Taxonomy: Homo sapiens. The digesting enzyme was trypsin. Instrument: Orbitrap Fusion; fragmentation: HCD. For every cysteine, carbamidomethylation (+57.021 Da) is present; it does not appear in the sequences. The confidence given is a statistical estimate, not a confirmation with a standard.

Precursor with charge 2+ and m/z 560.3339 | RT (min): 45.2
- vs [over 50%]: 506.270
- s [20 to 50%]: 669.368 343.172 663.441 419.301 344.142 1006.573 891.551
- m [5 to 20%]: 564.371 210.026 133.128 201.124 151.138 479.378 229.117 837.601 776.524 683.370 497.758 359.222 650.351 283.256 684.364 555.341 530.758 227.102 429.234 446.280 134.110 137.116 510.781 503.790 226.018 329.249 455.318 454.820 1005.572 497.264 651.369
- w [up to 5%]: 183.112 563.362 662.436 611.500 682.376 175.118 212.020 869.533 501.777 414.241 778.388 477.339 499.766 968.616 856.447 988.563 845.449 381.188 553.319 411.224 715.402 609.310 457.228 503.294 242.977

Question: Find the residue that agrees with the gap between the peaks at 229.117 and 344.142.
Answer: Observed difference: 115.025. Matching residue: aspartate (D). Residue mass: 115.027.

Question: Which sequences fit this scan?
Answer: IDDIVSGHK(+4)K(+4)
Certainty: 99%

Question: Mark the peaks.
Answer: y1-H2O = 133.128 | y1-NH3 = 134.110 | y1 = 151.138 | a2 = 201.124 | b2 = 229.117 | y2 = 283.256 | b3 = 344.142 | internal VSGH = 381.188 | internal SGHK(+4) = 414.241 | a4 = 429.234 | y8++ = 446.280 | b4 = 457.228 | y4 = 477.339 | y9++ = 503.790 | y5 = 564.371 | y6 = 663.441 | y7 = 776.524 | y8 = 891.551 | y9-H2O = 988.563 | y9 = 1006.573

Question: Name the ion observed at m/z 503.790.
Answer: Assignment for m/z 503.790: y9++, i.e. the last 9 residues (DDIVSGHKK), charge 2+.